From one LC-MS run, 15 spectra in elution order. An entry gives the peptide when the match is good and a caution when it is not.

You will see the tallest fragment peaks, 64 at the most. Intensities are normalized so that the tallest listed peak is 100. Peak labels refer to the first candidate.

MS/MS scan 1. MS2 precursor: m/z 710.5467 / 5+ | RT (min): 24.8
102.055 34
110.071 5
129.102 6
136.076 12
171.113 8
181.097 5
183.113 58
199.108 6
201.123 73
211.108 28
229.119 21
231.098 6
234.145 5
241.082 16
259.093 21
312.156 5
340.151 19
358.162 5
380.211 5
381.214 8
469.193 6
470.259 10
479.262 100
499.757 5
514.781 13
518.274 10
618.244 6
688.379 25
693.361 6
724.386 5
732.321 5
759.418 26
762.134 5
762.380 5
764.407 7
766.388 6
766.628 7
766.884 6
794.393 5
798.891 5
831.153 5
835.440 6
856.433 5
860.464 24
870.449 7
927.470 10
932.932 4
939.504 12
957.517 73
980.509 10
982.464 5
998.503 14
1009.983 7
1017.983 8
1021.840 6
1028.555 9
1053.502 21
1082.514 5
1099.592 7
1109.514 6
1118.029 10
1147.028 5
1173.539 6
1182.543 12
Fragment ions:
  102.055 a1
  110.071 immonium H
  129.102 y1-18
  136.076 immonium Y
  171.113 internal AV
  181.097 internal PT-18
  199.108 internal PT
  201.123 a2
  211.108 b2-18
  229.119 b2
  231.098 internal EE-28
  234.145 y2
  241.082 internal EE-18
  259.093 internal EE
  340.151 b3-18
  358.162 b3
  380.211 y7^2
  381.214 y3
  469.193 b4-18
  470.259 y9-18^2
  479.262 y9^2
  514.781 y10^2
  518.274 y4
  618.244 b10-17^2
  688.379 y6
  759.418 y7
  860.464 y8
  939.504 y9-18
  957.517 y9
  1028.555 y10
  1099.592 y11
Peptide matches:
#1 EVEESDEDRYQTIYAKHEGAVAAPTAGLHFSK (prob. 90%)

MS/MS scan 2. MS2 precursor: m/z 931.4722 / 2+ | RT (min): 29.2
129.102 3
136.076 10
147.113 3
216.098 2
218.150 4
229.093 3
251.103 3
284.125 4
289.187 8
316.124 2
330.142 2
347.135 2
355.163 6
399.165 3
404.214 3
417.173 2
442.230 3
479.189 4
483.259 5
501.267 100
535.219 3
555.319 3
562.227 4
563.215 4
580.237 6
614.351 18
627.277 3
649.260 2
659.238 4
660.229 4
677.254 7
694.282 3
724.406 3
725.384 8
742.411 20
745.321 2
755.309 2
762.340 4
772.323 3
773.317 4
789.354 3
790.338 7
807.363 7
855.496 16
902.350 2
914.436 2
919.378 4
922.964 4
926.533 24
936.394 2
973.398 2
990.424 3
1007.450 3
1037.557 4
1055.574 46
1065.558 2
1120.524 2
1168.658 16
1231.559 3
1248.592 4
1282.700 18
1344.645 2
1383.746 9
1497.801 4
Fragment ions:
  129.102 y1-18
  136.076 immonium Y
  147.113 y1
  216.098 internal NT
  218.150 y2
  229.093 internal NN
  251.103 b2
  284.125 internal PDA
  289.187 y3
  316.124 internal SNN
  330.142 internal NNT
  347.135 b3-18
  355.163 internal PDAA
  404.214 y4
  417.173 internal SNNT
  442.230 internal EAIQ
  479.189 b4
  483.259 y5-18
  501.267 y5
  562.227 b5-18
  563.215 b5-17
  580.237 b5
  614.351 y6
  677.254 b6-17
  694.282 b6
  724.406 y7-18
  725.384 y7-17
  742.411 y7
  789.354 b7-18
  790.338 b7-17
  807.363 b7
  855.496 y8
  919.378 b8-17
  922.964 precursor-17^2
  926.533 y9
  990.424 b9-17
  1007.450 b9
  1037.557 y10-18
  1055.574 y10
  1120.524 b10
  1168.658 y11
  1231.559 b11-17
  1248.592 b11
  1282.700 y12
  1344.645 b12-17
  1383.746 y13
  1497.801 y14
Peptide matches:
#1 YSNNTNIEAIQIPDAAK (prob. 99%)

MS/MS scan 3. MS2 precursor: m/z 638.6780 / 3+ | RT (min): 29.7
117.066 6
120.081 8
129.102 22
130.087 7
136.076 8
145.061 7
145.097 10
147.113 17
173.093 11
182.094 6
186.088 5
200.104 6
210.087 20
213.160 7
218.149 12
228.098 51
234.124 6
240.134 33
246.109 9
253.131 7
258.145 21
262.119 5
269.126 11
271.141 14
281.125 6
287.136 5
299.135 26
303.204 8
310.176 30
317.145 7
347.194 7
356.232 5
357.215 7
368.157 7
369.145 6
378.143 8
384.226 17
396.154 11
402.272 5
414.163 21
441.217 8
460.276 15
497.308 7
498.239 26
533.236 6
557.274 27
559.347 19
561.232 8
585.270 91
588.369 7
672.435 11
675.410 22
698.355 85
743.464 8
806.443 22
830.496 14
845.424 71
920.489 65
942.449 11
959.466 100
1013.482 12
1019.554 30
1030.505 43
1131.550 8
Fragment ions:
  218.149 y2
  347.194 y3
  356.232 a5
  384.226 b5
  460.276 y4
  497.308 b6
  559.347 y5
  672.435 y6
  743.464 y7
  830.496 y8
  1013.482 b12
Peptide matches:
#1 IGAAAIC[+71.0371]NGGGGASAIVLEKA (prob. 90%)
Probably mixed in: GSTANFISGMYK [z=2] - b2 145.061, y1 147.113, b3 246.109, y2 310.176, b4 317.145, y3 441.217, y4 498.239, y5 585.270, y6 698.355, y7 845.424, y8 959.466, y9 1030.505, y10 1131.550

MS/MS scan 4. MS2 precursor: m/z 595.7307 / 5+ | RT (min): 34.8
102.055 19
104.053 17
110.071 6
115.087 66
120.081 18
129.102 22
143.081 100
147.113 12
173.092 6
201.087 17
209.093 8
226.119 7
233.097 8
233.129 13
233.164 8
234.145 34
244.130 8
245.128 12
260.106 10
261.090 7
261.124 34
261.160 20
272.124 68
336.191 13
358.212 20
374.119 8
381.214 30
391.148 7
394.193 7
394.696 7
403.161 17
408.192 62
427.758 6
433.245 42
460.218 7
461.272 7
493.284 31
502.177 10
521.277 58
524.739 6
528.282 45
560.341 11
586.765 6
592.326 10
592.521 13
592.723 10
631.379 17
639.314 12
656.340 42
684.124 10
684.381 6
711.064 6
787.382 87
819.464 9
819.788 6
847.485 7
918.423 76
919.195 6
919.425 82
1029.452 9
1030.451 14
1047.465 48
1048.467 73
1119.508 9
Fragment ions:
  102.055 immonium E
  110.071 immonium H
  120.081 immonium F
  129.102 y1-18
  147.113 y1
  226.119 b2-17
  244.130 y2-17
  261.160 y2
  427.758 y8-18^2
  461.272 y4
  560.341 y5
  592.326 precursor-17^5
  592.521 precursor-17^5 iso1
  592.723 precursor-17^5 iso2
  631.379 y6
  819.464 y24^3
  847.485 y16^2
Peptide matches:
#1 NKFEALAAHDAIVESHGALKQLAVSLNK (prob. 90%)
Probably mixed in: AAEMMQFFSK [z=2] - b2 143.081, y2 234.145, b3 272.124, y3 381.214, y4 528.282, y5 656.340, y6 787.382, y7 918.423, y8 1047.465

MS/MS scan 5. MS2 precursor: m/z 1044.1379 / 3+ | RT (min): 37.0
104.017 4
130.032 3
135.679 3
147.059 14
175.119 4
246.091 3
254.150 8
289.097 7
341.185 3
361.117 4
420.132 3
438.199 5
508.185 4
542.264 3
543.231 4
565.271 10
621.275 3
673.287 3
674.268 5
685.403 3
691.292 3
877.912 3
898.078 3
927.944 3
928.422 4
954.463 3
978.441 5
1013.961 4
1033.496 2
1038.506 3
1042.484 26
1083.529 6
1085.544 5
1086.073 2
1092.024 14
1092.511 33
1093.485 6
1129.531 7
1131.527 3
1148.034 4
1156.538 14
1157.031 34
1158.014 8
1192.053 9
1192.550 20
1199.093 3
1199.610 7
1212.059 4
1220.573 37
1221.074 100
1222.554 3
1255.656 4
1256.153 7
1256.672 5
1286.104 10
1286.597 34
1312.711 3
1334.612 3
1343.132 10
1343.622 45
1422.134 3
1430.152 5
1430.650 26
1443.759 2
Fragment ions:
  175.119 y1
  254.150 b3-18
  542.264 y8^2
  543.231 b5-17
  673.287 b6-18
  674.268 b6-17
  691.292 b6
  978.441 y16^2
  1013.961 y17^2
  1042.484 y18^2
  1083.529 y8
  1092.024 y19^2
  1148.034 y20-17^2
  1156.538 y20^2
  1157.031 y20^2 iso1
  1192.053 y21^2
  1192.550 y21^2 iso1
  1212.059 y22-17^2
  1220.573 y22^2
  1221.074 y22^2 iso1
  1286.104 y23^2
  1334.612 y24-17^2
  1343.622 y10-18
Peptide matches:
#1 GTIC[+71.0371]NMGAEVGATTSTFGYDESMERYLR (prob. 90%)

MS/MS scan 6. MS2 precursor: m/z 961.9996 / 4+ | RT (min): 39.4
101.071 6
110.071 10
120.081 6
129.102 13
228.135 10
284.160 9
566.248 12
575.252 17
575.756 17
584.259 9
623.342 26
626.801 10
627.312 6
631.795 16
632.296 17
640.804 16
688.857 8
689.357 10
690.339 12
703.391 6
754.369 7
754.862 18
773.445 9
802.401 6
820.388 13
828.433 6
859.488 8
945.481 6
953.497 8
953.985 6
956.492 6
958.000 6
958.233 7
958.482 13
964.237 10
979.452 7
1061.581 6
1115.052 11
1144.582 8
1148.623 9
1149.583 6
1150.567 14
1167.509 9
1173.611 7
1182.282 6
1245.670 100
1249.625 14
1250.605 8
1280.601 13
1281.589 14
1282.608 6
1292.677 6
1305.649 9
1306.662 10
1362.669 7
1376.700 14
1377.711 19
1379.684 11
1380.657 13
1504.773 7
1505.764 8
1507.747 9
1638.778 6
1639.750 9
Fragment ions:
  101.071 immonium Q
  110.071 immonium H
  129.102 y1-18
  284.160 b3-18
  773.445 b13^2
  802.401 y7
  828.433 b23^3
  958.482 y9
  1115.052 y22^2
  1150.567 y23^2
  1173.611 b22^2
  1249.625 y12
Peptide matches:
#1 TSLLDYIRKENVIAGESGGITQHIGAYGVQLDNGQK (prob. 60%)

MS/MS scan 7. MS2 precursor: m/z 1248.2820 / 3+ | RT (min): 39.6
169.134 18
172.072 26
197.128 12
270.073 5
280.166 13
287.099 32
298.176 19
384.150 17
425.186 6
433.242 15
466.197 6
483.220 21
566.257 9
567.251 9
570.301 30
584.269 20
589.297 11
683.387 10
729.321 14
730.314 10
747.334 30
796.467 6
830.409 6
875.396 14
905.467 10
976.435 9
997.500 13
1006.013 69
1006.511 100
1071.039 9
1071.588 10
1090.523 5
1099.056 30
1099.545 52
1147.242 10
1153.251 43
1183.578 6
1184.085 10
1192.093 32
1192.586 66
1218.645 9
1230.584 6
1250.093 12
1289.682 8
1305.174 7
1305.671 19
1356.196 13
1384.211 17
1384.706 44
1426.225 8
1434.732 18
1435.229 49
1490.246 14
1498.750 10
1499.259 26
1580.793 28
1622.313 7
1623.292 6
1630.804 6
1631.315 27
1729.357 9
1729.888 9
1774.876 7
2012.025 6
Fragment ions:
  169.134 internal PV-28
  172.072 b2
  197.128 internal PV
  270.073 b3-17
  280.166 internal PVT-18
  287.099 b3
  298.176 internal PVT
  384.150 b4
  433.242 y4
  466.197 b5-17
  483.220 b5
  566.257 b6-18
  567.251 b6-17
  570.301 y5
  584.269 b6
  589.297 internal PVTYQ
  683.387 y6
  729.321 b7-18
  730.314 b7-17
  747.334 b7
  796.467 y7
  875.396 b8
  976.435 b9
  997.500 y18-17^2
  1006.013 y18^2
  1006.511 y18^2 iso1
  1071.588 y9
  1090.523 y20-17^2
  1099.056 y20^2
  1183.578 y21-17^2
  1184.085 y21-17^2 iso1
  1192.093 y21^2
  1192.586 y21^2 iso1
  1218.645 y10
  1230.584 b12-17
  1289.682 y11
  1305.174 y23^2
  1305.671 y23^2 iso1
  1384.211 y25^2
  1384.706 y25^2 iso1
  1426.225 y26-17^2
  1434.732 y26^2
  1435.229 y26^2 iso1
  1490.246 y27-17^2
  1498.750 y27^2
  1499.259 y27^2 iso1
  1622.313 y29-17^2
  1630.804 y29^2
Peptide matches:
#1 NGDPVTYQTGTIIWGEPGTNSQHAFFQLIHQGTK (prob. 99%)

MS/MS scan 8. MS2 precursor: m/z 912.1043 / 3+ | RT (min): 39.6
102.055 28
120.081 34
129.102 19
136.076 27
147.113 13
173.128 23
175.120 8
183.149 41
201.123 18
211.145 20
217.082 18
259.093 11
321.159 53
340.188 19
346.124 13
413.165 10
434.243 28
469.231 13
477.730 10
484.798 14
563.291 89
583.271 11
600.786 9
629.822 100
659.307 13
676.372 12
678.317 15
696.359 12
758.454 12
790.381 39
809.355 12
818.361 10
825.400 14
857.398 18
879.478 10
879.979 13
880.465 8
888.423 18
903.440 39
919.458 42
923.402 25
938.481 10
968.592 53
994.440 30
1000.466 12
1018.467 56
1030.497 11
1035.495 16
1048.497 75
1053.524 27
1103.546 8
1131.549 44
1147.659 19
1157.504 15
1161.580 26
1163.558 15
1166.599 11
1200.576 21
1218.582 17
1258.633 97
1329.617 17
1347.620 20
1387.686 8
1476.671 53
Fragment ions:
  102.055 immonium E
  120.081 immonium F
  129.102 y1-18
  147.113 y1
  173.128 a2
  183.149 internal PI-28
  201.123 b2
  211.145 internal PI
  217.082 internal SE
  259.093 internal EE
  321.159 y2
  340.188 internal EPI
  346.124 internal SEE
  434.243 y3
  469.231 internal EEPI
  563.291 y4
  583.271 internal PIEEN
  600.786 b11-18^2
  629.822 y10^2
  676.372 y5
  696.359 internal PIEENI
  903.440 b8
  919.458 y7
  1018.467 b9
  1048.497 y8
  1131.549 b10
  1161.580 y9
  1200.576 b11-18
  1218.582 b11
  1258.633 y10
  1329.617 b12-18
  1347.620 b12
  1387.686 y11
  1476.671 b13
Peptide matches:
#1 SLFSSHMIDLSEEPIEENIEIC[+71.0371]K (prob. 90%)

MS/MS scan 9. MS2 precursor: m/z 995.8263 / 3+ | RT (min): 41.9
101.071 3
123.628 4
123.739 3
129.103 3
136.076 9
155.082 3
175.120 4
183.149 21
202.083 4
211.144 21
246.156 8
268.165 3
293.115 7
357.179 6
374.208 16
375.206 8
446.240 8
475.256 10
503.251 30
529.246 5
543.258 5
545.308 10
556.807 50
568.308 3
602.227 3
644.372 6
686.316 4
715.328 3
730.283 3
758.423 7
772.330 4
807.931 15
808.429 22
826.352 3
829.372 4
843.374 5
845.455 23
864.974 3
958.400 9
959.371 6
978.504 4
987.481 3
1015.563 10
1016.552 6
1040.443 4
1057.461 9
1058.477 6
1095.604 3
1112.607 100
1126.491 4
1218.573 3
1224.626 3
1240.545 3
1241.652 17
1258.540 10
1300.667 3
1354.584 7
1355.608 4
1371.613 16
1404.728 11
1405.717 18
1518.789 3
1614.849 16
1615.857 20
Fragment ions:
  101.071 immonium Q
  136.076 immonium Y
  155.082 internal PG
  175.120 y1
  183.149 internal IP-28
  202.083 internal SN
  211.144 internal IP
  246.156 y2
  268.165 internal PGL
  293.115 internal YE
  357.179 b3
  374.208 internal PIY
  446.240 y4
  503.251 internal PIYE
  543.258 b4
  545.308 y5
  556.807 y11^2
  568.308 internal PGLSNV
  644.372 y6
  758.423 y7
  772.330 b6
  807.931 y15^2
  808.429 y15^2 iso1
  826.352 b7-17
  843.374 b7
  845.455 y8
  958.400 b8
  1015.563 y10
  1040.443 b9-17
  1057.461 b9
  1112.607 y11
  1126.491 b10-18
  1224.626 y12-17
  1240.545 b11-18
  1241.652 y12
  1258.540 b11
  1354.584 b12-17
  1371.613 b12
  1404.728 y13
  1614.849 y15
  1615.857 y15 iso1
Peptide matches:
#1 IDQWNDADVSNIPIYEPGLSNVVAEAR (prob. 99%)

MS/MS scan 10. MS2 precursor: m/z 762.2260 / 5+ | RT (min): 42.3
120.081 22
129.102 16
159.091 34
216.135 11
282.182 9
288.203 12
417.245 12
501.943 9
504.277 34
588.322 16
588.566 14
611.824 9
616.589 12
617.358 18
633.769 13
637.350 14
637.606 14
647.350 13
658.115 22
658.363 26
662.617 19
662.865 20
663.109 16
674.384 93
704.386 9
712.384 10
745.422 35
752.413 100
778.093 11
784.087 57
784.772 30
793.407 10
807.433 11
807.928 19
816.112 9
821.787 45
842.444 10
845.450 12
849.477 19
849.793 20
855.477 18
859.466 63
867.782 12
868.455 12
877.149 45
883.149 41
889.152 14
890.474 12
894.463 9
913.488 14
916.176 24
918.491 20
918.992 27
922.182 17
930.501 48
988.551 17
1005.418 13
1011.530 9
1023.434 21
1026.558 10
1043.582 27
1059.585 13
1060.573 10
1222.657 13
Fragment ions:
  216.135 b2
  288.203 y2
  417.245 y3
  504.277 y4
  617.358 y5
  674.384 y6
  745.422 y7
  784.087 b23^3
  821.787 b24^3
  842.444 y8-17
  855.477 b25^3
  859.466 y8
  889.152 b26^3
  916.176 y27^3
  922.182 b27^3
  930.501 y9
  1026.558 y10-17
  1043.582 y10
Peptide matches:
#1 SKPHLNIGTIGHVDHGKTTLTAAITTVLANAGLSELR (prob. 90%)

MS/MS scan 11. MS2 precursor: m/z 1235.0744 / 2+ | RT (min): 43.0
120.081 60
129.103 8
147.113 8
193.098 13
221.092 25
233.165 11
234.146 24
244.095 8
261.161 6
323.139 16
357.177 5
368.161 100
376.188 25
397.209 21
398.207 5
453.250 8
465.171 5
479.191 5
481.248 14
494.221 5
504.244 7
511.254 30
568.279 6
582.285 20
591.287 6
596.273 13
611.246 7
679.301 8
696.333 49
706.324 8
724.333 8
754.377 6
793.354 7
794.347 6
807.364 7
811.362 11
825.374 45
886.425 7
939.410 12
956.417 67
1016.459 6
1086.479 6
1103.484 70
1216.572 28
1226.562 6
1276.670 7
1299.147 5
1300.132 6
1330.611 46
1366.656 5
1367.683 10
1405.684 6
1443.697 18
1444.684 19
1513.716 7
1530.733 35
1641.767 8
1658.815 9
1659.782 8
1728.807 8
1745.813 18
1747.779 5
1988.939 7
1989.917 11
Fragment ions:
  120.081 immonium F
  129.103 y1-18
  147.113 y1
  193.098 a2
  221.092 b2
  233.165 internal FI-28
  234.146 y2
  244.095 internal DQ
  261.161 internal FI
  357.177 internal IDQ
  368.161 b3
  376.188 internal FID
  397.209 y3
  453.250 a4
  481.248 b4
  494.221 y4-17
  504.244 internal FIDQ
  511.254 y4
  568.279 a5
  582.285 y5
  596.273 b5
  679.301 y6-17
  696.333 y6
  706.324 b6-18
  724.333 b6
  793.354 b7-18
  794.347 b7-17
  807.364 y7-18
  811.362 b7
  825.374 y7
  956.417 y8
  1103.484 y9
  1216.572 y10
  1226.562 precursor-17^2
  1330.611 y11
  1366.656 b12
  1443.697 y12
  1530.733 y13
  1641.767 y14-17
  1728.807 y15-17
  1745.813 y15
Peptide matches:
#1 GYFIDQSQSLNLFMENANYSK (prob. 99%)

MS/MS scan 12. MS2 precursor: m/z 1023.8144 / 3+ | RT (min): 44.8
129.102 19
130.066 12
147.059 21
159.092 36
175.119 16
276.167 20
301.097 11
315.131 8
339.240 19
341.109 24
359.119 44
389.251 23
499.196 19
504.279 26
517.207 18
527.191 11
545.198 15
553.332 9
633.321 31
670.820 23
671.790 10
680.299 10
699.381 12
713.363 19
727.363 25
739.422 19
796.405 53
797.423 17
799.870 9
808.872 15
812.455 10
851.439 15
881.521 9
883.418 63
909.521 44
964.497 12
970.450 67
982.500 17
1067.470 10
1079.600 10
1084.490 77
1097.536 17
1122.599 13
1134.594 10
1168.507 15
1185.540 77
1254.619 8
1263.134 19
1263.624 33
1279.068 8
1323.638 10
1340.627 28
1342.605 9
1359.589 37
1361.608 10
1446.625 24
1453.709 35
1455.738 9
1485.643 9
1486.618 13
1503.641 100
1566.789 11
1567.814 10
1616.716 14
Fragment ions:
  159.092 immonium W
  175.119 y1
  276.167 y2
  339.240 internal PLK
  341.109 b3-18
  359.119 b3
  389.251 y3
  504.279 y4
  517.207 a4
  527.191 b4-18
  545.198 b4
  553.332 internal PLKVD
  633.321 y5
  670.820 b11^2
  671.790 y11-17^2
  680.299 y11^2
  727.363 b12^2
  799.870 y14-18^2
  808.872 y14^2
  883.418 b7
  964.497 b8-18
  970.450 y8
  982.500 b8
  1067.470 y9-17
  1084.490 y9
  1097.536 b9
  1168.507 y10-17
  1185.540 y10
  1254.619 y22-17^2
  1263.134 y22^2
  1263.624 y22^2 iso1
  1340.627 b11
  1359.589 y11
  1446.625 y12
  1453.709 b12
  1485.643 y13-18
  1486.618 y13-17
  1503.641 y13
  1566.789 b13
  1616.716 y14
Peptide matches:
#1 ENDWPLKVDWGLIGSC[+71.0371]TNSSYEDLTR (prob. 90%)

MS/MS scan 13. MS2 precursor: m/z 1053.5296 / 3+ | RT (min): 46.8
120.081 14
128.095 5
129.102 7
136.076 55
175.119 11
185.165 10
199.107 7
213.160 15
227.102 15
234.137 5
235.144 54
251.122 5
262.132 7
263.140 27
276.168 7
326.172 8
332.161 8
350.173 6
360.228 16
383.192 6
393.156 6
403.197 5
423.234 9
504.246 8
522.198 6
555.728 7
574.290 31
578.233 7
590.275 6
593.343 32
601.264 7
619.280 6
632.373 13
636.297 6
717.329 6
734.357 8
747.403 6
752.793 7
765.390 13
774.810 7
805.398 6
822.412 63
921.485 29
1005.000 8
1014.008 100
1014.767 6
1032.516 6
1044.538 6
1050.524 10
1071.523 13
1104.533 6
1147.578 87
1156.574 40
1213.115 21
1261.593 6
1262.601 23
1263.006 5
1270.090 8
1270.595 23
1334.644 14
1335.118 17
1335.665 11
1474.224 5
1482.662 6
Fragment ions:
  120.081 immonium F
  129.102 y1-18
  185.165 a2
  213.160 b2
  326.172 internal LDP
  360.228 b3
  383.192 internal GLDP
  632.373 y5
  717.329 b6-17
  734.357 b6
  747.403 y6
  1005.000 y18-18^2
  1014.008 y18^2
  1071.523 y19^2
  1147.578 y21-18^2
  1156.574 y21^2
  1213.115 y22^2
Peptide matches:
#1 LVFMNEIGLDPGIDHMSAMQVIDSIREK (prob. 90%)

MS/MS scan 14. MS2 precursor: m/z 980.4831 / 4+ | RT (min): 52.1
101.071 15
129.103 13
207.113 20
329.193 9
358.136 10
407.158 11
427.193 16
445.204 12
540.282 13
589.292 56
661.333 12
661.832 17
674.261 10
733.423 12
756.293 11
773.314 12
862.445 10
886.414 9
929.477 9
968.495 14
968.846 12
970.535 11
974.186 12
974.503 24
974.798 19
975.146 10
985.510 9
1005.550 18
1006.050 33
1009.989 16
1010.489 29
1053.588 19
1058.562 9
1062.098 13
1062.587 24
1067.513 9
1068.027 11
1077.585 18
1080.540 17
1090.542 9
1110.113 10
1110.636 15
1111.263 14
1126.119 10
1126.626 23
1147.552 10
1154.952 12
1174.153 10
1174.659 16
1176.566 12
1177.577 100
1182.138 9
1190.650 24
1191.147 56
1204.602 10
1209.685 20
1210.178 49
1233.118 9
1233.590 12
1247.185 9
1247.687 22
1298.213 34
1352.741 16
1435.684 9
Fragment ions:
  101.071 immonium Q
  129.103 y1-18
  358.136 b4
  589.292 y11^2
  674.261 b7
  733.423 y7
  756.293 b8-17
  773.314 b8
  862.445 y8
  886.414 b9
  1080.540 y10
  1177.577 y11
Peptide matches:
#1 DNGAMNAVISTDVDNIESLKEQLANVPSMEGLELSSK (prob. 60%)

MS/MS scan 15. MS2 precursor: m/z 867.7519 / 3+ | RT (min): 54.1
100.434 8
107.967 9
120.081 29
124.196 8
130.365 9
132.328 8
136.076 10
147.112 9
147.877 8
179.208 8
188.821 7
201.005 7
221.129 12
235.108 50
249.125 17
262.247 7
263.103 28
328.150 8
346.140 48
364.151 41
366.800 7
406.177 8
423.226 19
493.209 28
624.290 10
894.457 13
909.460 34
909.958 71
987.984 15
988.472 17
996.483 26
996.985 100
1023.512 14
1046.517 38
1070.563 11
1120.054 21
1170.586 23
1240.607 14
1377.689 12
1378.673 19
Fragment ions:
  120.081 immonium F
  147.112 y1
  221.129 internal FT-28
  235.108 a2
  249.125 internal FT
  263.103 b2
  328.150 internal PTE
  346.140 b3-18
  364.151 b3
  423.226 y3
  493.209 b4-18
  894.457 y8
  909.460 y16^2
  909.958 y16^2 iso1
  996.483 y17^2
  1377.689 y12
Peptide matches:
#1 DFTFVC[+71.0371]PTELHAFQSALAEFEK (prob. 90%)

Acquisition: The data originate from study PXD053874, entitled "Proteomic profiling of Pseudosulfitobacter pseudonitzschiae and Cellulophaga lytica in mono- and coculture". Organisms in this study: Cellulophaga lytica and Pseudosulfitobacter pseudonitzschiae. Experimental condition: material: cells from agar colonies; medium: RMAR agar (1.2% agar). Peptides were produced with trypsin as the protease. Fragment spectra were generated by HCD and measured on Orbitrap Exploris 480.